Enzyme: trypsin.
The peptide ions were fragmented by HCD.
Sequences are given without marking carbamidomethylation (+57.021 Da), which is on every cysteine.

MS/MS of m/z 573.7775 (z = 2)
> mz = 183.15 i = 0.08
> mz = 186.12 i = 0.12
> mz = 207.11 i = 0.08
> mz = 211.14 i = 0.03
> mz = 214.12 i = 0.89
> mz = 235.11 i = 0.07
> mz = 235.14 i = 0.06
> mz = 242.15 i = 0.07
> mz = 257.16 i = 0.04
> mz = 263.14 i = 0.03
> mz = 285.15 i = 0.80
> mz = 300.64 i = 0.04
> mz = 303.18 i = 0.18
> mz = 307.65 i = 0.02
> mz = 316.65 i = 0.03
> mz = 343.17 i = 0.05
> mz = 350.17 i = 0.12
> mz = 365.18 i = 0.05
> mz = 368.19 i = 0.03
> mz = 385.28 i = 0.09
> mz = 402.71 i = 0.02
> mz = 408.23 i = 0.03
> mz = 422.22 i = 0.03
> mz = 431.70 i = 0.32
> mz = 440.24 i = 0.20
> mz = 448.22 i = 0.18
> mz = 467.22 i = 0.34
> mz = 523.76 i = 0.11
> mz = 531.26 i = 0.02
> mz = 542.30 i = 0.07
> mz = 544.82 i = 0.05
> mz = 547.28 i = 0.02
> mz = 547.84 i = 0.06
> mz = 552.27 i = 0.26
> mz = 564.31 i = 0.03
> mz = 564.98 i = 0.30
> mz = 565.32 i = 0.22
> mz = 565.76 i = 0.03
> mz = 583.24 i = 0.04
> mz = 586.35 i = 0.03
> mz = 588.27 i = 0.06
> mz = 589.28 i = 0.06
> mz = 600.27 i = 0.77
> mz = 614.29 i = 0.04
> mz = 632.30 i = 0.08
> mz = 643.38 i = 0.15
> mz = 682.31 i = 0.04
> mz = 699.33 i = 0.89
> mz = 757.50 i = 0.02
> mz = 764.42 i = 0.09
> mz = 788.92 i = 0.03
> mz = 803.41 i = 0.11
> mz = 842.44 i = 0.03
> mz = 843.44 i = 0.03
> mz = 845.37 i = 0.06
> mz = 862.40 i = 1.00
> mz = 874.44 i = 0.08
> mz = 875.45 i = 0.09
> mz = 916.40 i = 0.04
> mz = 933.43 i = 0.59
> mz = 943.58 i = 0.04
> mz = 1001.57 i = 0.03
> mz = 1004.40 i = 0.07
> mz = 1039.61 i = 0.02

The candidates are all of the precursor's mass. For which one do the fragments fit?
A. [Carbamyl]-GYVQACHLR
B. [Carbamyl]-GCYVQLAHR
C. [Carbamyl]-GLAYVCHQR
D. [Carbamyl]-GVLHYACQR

C, that is, [Carbamyl]-GLAYVCHQR. Match counts for b and y ions: 1 for A, 1 for B, 15 for C and 2 for D.

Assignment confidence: 0.99
Peaks accounted for:
  303.18 y2 +QR
  440.24 y3 +H
  600.27 y4 +C
  300.64 y4++
  699.33 y5 +V
  350.17 y5++
  862.40 y6 +Y
  431.70 y6++
  933.43 y7 +A
  467.22 y7++
  523.76 y8++ +L
  214.12 b2 +[Carbamyl]-GL
  285.15 b3 +A
  448.22 b4 +Y
  547.28 b5 +V
  583.24 y4-NH3
  682.31 y5-NH3
  845.37 y6-NH3
  916.40 y7-NH3
  186.12 a2
  257.16 a3
  207.11 int. AY-CO
  235.11 int. AY
  235.14 int. YV-CO
  263.14 int. YV